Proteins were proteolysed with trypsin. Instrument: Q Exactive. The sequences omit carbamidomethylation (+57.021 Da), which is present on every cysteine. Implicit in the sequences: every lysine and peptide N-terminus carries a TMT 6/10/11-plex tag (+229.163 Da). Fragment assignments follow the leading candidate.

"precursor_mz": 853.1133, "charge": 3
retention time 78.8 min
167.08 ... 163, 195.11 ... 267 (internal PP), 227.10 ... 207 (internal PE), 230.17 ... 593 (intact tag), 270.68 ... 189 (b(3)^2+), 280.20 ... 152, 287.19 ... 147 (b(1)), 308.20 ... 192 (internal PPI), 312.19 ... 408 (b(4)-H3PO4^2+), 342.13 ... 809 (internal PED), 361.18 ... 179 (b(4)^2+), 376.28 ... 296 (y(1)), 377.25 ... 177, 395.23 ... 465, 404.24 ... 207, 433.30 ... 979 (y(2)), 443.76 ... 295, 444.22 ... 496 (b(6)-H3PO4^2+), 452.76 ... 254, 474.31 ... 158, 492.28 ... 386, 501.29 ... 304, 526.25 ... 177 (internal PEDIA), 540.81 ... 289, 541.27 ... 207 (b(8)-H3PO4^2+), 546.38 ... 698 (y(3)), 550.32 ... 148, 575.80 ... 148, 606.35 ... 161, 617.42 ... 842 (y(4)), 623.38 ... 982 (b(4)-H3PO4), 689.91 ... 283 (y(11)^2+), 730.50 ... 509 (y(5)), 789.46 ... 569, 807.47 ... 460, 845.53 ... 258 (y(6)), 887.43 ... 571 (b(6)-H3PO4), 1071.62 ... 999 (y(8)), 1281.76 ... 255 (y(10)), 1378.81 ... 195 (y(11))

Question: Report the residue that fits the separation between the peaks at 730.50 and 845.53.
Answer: The gap comes to 115.03. The residue that fits is aspartate (D), residue mass 115.03.

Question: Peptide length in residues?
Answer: 19 amino acid residues.

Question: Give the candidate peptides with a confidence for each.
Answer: {"GPRT[+79.9663]PS[+79.9663]PPPPIPEDIALGK": "very strong, 99%"}

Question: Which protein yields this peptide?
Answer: Zinc finger CCCH domain-containing protein 13 (ZC3H13, Q5T200), residues 260 to 278.

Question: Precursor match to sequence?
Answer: m/z (calc) = 853.1126; error = +0.8 ppm.

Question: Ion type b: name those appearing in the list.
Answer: b1, b3 and b4.

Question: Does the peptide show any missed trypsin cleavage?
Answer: The sequence shows 1: after R3.